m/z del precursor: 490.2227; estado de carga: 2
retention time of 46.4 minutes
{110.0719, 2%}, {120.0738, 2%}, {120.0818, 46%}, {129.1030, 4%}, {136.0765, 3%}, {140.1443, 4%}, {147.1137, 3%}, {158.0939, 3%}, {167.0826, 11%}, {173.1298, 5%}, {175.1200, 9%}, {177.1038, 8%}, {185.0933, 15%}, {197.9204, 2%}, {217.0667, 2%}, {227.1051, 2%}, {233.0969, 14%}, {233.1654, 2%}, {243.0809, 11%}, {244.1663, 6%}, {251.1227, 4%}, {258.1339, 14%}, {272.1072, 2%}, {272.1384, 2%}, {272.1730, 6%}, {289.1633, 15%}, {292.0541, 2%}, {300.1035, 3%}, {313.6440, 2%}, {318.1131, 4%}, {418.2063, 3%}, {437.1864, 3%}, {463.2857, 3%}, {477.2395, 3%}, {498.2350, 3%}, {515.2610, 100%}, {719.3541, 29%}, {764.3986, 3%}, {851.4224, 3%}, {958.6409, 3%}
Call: EMGFPENR (very high)
Modifications: none
Theoretical neutral mass: 978.4229 Da
Error: +8.1 ppm
Share of listed intensity explained: 71%
Cleavages seen: 6 of 7
Organism: Homo sapiens
Order taken from the database: E1-M2
Assigned peaks:
{110.0719, 2%} (?), {120.0738, 2%} (?), {120.0818, 46%} (imm. F), {129.1030, 4%} (?), {136.0765, 3%} (?), {140.1443, 4%} (?), {147.1137, 3%} (?), {158.0939, 3%} (y_1-NH3+), {167.0826, 11%} (?), {173.1298, 5%} (?), {175.1200, 9%} (y_1+), {177.1038, 8%} (?), {185.0933, 15%} (?), {197.9204, 2%} (?), {217.0667, 2%} (?), {227.1051, 2%} (internal-PE), {233.0969, 14%} (a_2+), {233.1654, 2%} (?), {243.0809, 11%} (b_2-H2O+), {244.1663, 6%} (?), {251.1227, 4%} (?), {258.1339, 14%} (y_4++), {272.1072, 2%} (?), {272.1384, 2%} (y_2-NH3+), {272.1730, 6%} (?), {289.1633, 15%} (y_2+), {292.0541, 2%} (?), {300.1035, 3%} (b_3-H2O+), {313.6440, 2%} (?), {318.1131, 4%} (b_3+), {418.2063, 3%} (y_3+), {437.1864, 3%} (?), {463.2857, 3%} (?), {477.2395, 3%} (?), {498.2350, 3%} (y_4-NH3+), {515.2610, 100%} (y_4+), {719.3541, 29%} (y_6+), {764.3986, 3%} (?), {851.4224, 3%} (?), {958.6409, 3%} (?)

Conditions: Sampled organism(s): Homo sapiens. Note that fragmentation was by HCD.